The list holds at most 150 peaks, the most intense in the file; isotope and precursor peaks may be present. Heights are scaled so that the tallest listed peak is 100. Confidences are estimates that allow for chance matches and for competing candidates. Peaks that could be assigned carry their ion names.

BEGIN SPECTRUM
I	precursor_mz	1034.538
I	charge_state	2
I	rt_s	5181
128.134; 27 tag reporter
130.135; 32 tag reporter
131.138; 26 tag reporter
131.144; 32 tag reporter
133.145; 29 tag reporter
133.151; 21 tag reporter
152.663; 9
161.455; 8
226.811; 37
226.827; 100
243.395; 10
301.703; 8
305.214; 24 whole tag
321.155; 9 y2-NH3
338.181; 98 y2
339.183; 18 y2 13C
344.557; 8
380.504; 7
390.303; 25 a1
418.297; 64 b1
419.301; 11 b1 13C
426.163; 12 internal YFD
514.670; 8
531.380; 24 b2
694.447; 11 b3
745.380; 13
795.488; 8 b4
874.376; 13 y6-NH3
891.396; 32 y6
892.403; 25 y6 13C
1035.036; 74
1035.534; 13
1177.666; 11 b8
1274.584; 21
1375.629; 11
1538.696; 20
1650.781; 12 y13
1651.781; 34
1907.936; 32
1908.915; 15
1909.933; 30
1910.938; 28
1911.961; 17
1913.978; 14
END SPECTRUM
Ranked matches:
  (tmtpro)-IIYTGPIDQYFDYR - 90%
Modified residues: a TMTpro tag on the N-terminus
Calculated monoisotopic mass: 2067.0638 Da
Matched intensity: 52%
Bonds covered: 6 of 13
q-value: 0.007
Residues whose order the peaks leave open: G5-D8, Q9-D12, Y13-R14

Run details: The digestion used trypsin. Instrument used: Orbitrap Fusion Lumos.